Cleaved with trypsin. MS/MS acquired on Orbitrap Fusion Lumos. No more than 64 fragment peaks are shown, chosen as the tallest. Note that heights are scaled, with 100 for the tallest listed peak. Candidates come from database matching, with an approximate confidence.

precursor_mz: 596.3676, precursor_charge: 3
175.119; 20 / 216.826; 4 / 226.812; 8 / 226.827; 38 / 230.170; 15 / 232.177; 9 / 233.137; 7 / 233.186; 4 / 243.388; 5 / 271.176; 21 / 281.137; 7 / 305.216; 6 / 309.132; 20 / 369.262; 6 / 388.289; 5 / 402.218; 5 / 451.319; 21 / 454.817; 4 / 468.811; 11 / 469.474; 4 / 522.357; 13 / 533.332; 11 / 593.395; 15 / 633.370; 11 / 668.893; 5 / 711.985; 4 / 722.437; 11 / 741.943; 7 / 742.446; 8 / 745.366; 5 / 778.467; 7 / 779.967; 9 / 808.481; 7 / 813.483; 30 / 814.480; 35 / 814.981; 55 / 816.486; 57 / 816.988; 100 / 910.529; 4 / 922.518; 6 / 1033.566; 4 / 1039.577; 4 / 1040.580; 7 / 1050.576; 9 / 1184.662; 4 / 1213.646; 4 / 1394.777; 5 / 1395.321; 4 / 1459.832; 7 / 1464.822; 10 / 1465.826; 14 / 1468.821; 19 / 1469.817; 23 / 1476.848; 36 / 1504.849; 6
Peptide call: [TMTpro]-K[TMTpro]QAEEAAK[TMTpro] (99%)
Theoretical neutral mass: 1786.0770 Da | Mass error: +2.2 ppm | Explained intensity: 16% | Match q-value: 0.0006 | Neutral mass: 1786.081 Da | Order taken from the database: none
Assigned peaks: 305.216 whole tag, 369.262 b1^2, 451.319 y1, 468.811 b3^2, 522.357 y2, 533.332 b4^2, 593.395 y3, 633.370 b6^2, 668.893 b7^2, 722.437 y4, 922.518 y6, 1050.576 y7